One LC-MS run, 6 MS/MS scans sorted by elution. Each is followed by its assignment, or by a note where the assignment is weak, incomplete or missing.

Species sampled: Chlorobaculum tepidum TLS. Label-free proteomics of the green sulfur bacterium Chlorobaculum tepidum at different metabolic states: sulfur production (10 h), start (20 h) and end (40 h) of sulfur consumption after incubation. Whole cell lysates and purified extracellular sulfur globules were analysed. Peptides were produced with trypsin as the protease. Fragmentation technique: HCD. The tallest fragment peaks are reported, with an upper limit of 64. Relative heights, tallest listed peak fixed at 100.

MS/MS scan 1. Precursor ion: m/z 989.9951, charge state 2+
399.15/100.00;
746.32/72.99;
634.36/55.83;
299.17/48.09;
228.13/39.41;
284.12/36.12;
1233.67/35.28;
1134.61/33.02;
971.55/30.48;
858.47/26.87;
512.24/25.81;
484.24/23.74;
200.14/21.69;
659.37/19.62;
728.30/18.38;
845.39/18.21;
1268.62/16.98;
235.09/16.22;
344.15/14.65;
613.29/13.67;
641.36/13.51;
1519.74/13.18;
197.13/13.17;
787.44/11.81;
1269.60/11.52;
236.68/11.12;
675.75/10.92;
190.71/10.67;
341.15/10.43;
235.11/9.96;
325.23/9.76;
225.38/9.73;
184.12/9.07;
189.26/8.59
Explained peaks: y(2) (235.09), y(7) (746.32), y(8) (845.39), b(7) (659.37), b(8) (787.44), b(9) (858.47), b(10) (971.55), b(11) (1134.61), b(12) (1233.67), y(7)-H2O (728.30), b(7)-H2O (641.36), internal PAD (284.12), internal VQA (299.17), internal DDL (344.15), internal PADD (399.15), internal PADDL (512.24), internal PADDLT (613.29)
Top hit: KGSVTSVQAIYVPADDLTD (90%)

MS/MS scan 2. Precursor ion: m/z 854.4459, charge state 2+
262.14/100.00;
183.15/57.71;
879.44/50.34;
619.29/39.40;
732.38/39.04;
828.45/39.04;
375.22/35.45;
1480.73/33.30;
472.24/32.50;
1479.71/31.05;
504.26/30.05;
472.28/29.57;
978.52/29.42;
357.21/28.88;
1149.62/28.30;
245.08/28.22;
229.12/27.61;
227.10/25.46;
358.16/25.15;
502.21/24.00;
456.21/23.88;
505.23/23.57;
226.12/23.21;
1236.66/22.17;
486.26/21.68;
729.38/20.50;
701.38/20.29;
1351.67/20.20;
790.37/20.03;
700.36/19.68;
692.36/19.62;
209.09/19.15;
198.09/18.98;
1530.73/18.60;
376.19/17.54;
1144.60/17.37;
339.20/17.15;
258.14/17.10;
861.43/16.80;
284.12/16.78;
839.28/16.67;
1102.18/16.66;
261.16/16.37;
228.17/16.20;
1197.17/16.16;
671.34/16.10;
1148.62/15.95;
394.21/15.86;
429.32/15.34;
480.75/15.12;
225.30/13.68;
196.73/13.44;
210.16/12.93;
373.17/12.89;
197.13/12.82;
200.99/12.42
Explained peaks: y(2) (262.14), y(3) (375.22), y(4) (504.26), y(5) (619.29), y(6) (732.38), y(7) (879.44), y(8) (978.52), y(10) (1148.62), y(13) (1479.71), b(2) (228.17), b(3) (357.21), b(4) (472.24), b(7) (729.38), b(8) (828.45), y(4)-H2O (486.26), y(7)-H2O (861.43), y(8)-H2O^2+ (480.75), b(2)-H2O (210.16), b(3)-H2O (339.20), a(7) (701.38), internal VE (229.12), internal ED (245.08), internal SGI (258.14), internal FI (261.16), internal IDE (358.16), internal DSGI (373.17), internal FID (376.19), internal FIDE (505.23), y(10) 13C (1149.62), y(13) 13C (1480.73)
Top hit: KVEDSGIVFIDEIDK via the M+1 peak (99%)

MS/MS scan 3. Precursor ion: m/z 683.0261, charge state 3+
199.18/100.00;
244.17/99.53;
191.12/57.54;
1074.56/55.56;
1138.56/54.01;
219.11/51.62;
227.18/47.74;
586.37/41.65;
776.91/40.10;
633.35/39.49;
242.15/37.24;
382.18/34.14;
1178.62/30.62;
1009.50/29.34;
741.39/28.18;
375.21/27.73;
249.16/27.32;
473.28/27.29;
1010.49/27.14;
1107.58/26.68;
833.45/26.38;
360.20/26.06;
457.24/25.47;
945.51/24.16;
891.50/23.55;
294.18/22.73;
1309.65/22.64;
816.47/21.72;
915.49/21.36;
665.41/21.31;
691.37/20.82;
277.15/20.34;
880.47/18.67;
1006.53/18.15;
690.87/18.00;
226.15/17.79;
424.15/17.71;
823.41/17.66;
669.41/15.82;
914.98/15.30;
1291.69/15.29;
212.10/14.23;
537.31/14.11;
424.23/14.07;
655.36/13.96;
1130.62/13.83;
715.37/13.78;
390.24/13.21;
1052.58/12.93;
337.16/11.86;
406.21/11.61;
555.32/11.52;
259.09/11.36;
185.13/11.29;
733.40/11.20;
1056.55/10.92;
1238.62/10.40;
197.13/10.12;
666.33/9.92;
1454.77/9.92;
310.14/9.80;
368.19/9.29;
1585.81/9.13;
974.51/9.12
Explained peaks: y(2) (244.17), y(3) (375.21), y(10) (1052.58), y(12)^2+ (633.35), y(13)^2+ (690.87), y(14)^2+ (741.39), y(15)^2+ (776.91), y(16)^2+ (833.45), y(17)^2+ (914.98), b(2) (219.11), b(3) (382.18), y(2)-H2O (226.15), a(2) (191.12), internal FYL (424.23), y(13)^2+ 13C (691.37), y(17)^2+ 13C (915.49)
Top hit: AFYLATN[+0.9840]GRPGPVLVDMPK (99%)

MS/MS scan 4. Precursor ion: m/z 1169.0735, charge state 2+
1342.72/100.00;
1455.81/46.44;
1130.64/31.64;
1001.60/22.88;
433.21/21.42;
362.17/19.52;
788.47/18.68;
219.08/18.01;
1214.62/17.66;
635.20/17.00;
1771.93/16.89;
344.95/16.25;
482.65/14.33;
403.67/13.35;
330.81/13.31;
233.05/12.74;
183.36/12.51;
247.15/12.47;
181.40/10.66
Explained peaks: y(8) (1001.60), y(9) (1130.64), y(11) (1342.72), y(12) (1455.81), b(2) (247.15), b(3) (362.17), b(4) (433.21), internal AM[+15.9949] (219.08)
Top hit: FVDAM[+15.9949]ADDLPDETIEEIIRK via the M+1 peak (90%)

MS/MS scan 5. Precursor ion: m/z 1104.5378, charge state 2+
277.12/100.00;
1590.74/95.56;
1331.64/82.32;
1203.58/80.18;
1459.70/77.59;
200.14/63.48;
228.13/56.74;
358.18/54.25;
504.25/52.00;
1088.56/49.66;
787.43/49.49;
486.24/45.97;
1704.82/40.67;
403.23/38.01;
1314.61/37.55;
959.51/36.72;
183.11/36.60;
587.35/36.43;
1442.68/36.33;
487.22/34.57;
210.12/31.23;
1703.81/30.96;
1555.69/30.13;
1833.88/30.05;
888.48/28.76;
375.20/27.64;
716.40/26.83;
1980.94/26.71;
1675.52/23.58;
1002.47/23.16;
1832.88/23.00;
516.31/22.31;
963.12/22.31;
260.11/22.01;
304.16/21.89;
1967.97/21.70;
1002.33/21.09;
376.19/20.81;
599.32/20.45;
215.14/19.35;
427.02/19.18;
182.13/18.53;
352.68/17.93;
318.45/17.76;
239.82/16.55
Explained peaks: y(2) (304.16), y(3) (403.23), y(4) (516.31), y(5) (587.35), y(6) (716.40), y(7) (787.43), y(8) (888.48), y(9) (959.51), y(10) (1088.56), y(11) (1203.58), y(12) (1331.64), y(13) (1459.70), y(14) (1590.74), y(15) (1703.81), y(16) (1832.88), b(2) (228.13), b(3) (375.20), b(4) (504.25), y(12)-NH3 (1314.61), y(13)-NH3 (1442.68), b(2)-H2O (210.12), b(3)-NH3 (358.18), b(4)-H2O (486.24), b(4)-NH3 (487.22), b(5)-H2O (599.32), a(2) (200.14), internal MQ (260.11), internal FE (277.12), internal VFE (376.19), y(15) 13C (1704.82), y(16) 13C (1833.88)
Top hit: QVFEIMQQDEATAEAIVER via the M+1 peak (99%)

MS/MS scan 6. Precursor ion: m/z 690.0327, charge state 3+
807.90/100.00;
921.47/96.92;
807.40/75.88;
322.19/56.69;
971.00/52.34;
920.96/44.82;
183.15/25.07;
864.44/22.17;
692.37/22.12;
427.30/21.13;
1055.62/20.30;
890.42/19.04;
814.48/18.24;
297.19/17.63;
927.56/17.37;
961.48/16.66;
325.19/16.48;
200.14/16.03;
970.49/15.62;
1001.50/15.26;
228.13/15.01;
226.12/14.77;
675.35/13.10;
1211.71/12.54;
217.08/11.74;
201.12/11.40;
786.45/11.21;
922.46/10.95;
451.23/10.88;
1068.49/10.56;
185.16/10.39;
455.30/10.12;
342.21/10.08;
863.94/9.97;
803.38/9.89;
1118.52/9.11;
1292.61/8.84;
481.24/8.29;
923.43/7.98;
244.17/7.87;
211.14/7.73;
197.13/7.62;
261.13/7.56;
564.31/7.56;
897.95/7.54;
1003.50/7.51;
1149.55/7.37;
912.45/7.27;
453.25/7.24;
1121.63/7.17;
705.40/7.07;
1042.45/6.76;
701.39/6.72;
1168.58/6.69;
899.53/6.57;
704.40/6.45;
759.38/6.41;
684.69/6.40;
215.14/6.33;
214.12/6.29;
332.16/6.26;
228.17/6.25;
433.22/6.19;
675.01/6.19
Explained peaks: no ion series assigned
Top hit: no peptide assigned